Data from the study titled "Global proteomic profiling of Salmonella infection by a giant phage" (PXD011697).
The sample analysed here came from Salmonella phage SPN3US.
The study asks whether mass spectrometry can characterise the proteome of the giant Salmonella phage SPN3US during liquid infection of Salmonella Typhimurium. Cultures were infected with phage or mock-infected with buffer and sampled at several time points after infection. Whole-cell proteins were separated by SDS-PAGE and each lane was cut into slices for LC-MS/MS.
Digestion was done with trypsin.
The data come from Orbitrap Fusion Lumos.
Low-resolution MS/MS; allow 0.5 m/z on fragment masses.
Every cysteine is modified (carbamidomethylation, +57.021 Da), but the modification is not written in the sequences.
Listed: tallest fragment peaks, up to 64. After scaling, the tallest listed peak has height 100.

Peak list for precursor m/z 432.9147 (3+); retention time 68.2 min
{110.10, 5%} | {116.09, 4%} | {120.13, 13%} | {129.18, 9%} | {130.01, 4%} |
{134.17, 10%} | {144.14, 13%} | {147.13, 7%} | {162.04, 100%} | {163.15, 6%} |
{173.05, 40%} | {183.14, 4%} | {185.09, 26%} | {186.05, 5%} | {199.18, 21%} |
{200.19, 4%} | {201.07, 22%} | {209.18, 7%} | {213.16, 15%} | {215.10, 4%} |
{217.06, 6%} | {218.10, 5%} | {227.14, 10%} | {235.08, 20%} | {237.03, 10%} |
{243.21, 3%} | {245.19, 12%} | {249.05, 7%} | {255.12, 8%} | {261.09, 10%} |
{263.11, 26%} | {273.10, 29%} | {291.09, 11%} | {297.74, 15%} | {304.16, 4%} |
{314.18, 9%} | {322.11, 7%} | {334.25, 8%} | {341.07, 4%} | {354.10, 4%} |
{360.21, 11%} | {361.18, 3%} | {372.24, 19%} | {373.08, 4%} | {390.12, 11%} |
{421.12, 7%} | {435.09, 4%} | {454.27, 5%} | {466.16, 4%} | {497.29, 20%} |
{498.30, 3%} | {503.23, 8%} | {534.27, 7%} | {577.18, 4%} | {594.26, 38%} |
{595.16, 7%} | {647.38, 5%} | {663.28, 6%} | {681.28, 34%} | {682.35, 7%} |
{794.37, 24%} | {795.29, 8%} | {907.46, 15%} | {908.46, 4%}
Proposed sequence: [Acetyl]-FTVLISPHVNK
Certainty: 80%
Identified fragments: 110.10 (H immonium); 120.13 (F immonium); 147.13 (y1); 162.04 (a1); 249.05 (y4++); 261.09 (y2); 263.11 (a2); 273.10 (b2-H2O); 291.09 (b2); 297.74 (y5++); 341.07 (y6++); 360.21 (y3); 361.18 (y3 M+1); 390.12 (b3); 454.27 (y8++); 497.29 (y4); 498.30 (y4 M+1); 503.23 (b4); 594.26 (y5); 595.16 (y5 M+1); 663.28 (y6-H2O); 681.28 (y6); 682.35 (y6 M+1); 794.37 (y7); 795.29 (y7 M+1); 907.46 (y8); 908.46 (y8 M+1)